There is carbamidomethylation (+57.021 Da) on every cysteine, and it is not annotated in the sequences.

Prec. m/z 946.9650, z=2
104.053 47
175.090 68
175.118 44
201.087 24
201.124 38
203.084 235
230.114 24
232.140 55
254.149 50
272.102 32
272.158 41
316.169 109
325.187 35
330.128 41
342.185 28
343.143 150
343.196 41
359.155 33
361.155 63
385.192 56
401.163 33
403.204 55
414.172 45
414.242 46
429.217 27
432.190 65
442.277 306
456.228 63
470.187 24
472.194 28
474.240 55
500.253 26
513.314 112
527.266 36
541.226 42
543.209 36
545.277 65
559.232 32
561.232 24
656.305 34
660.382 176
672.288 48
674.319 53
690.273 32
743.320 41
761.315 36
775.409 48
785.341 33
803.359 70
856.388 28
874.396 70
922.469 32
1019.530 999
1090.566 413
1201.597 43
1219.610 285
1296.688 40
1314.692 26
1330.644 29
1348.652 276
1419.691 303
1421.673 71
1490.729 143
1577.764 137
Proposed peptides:
* MALSAAEEAPFDFAPLGR (confidence 0.99)
Molecular formula: C85H129N21O26S | Error: +0.9 ppm | Matched intensity: 82% | Residues whose order the peaks leave open: M1-A2, P15-L16
Identified fragments: 104.05 imm M, 175.09 a2, 175.12 y1, 201.09 internal-AE, 201.12 internal-LS, 203.08 b2, 230.11 internal-SAA, 232.14 y2, 254.15 internal-ALS-H2O, 272.16 internal-ALS, 316.17 b3, 330.13 internal-AEE, 343.20 internal-ALSA, 359.16 internal-SAAE, 385.19 b4-H2O, 403.20 b4, 442.28 y4, 456.23 b5-H2O, 474.24 b5, 513.31 y5, 527.27 b6-H2O, 545.28 b6, 656.31 b7-H2O, 660.38 y6, 674.32 b7, 775.41 y7, 803.36 b8, 856.39 b9-H2O, 874.40 b9, 922.47 y8, 1019.53 y9, 1090.57 y10, 1201.60 y11-H2O, 1219.61 y11, 1330.64 y12-H2O, 1348.65 y12, 1419.69 y13, 1490.73 y14, 1577.76 y15

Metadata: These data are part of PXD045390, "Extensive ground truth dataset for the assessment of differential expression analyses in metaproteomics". Digestion was done with trypsin. Fragmentation: HCD; instrument: Orbitrap Exploris 480.